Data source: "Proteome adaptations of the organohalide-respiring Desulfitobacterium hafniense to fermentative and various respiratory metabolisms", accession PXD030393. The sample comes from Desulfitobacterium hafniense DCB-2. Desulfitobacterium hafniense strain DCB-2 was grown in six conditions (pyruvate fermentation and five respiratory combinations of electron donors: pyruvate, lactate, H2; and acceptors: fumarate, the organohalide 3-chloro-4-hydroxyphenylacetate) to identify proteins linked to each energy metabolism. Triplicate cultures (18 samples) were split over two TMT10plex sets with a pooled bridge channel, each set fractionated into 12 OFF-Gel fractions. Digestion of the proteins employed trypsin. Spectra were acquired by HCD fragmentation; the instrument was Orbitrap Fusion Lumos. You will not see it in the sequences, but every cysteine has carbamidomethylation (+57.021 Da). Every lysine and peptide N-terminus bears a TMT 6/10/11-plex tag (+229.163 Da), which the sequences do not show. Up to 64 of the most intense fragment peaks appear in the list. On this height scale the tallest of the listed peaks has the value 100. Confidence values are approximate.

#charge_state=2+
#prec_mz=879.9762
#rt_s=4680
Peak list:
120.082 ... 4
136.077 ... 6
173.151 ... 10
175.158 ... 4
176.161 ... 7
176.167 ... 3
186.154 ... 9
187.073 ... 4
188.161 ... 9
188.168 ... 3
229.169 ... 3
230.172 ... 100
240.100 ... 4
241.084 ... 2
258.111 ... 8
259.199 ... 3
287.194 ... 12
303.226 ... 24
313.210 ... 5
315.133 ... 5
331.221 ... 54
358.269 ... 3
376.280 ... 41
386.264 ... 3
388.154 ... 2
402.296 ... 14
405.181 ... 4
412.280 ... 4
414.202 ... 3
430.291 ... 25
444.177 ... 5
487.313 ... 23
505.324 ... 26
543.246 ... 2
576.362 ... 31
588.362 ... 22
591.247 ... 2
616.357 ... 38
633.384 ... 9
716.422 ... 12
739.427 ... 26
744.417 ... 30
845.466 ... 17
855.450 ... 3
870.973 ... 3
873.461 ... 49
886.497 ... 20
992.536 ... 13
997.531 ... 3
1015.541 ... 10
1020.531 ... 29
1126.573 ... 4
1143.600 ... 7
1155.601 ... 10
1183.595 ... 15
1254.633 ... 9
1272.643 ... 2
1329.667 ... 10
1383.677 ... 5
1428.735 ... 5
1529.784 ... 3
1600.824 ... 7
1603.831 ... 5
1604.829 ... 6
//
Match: TVGEQEFYAEK, firm
Modified residues: only the fixed ones
Chemical formula: C74[13C]8H125N15[15N]2O25
Theoretical neutral mass: 1757.9242 Da
Error: +7.8 ppm
Matched intensity: 87%
Bonds covered: 10 of 10
From protein: Uncharacterized protein (Dhaf_4753, B8FYZ6)
Residues: 20-30
Observed mass: 1757.938 Da
Cleavage: one end was not made by the enzyme
Order not fixed by the main ion series: none
Peak annotations: 376.280 = y1, 505.324 = y2, 576.362 = y3, 739.427 = y4, 886.497 = y5, 1015.541 = y6, 1143.600 = y7, 1272.643 = y8, 1329.667 = y9, 1428.735 = y10, 331.221 = b1, 430.291 = b2, 487.313 = b3, 616.357 = b4, 744.417 = b5, 873.461 = b6, 1020.531 = b7, 1183.595 = b8, 1254.633 = b9, 1383.677 = b10, 358.269 = y1-18, 997.531 = y6-18, 1126.573 = y7-17, 412.280 = b2-18, 855.450 = b6-18, 303.226 = a1, 402.296 = a2, 588.362 = a4, 716.422 = a5, 845.466 = a6, 992.536 = a7, 1155.601 = a8, 870.973 = parent-18^2+, 187.073 = internal GE, 240.100 = internal EQ-18, 258.111 = internal EQ, 315.133 = internal GEQ, 405.181 = internal QEF, 414.202 = internal VGEQ, 444.177 = internal GEQE, 120.082 = immonium F, 136.077 = immonium Y, 230.172 = cleaved tag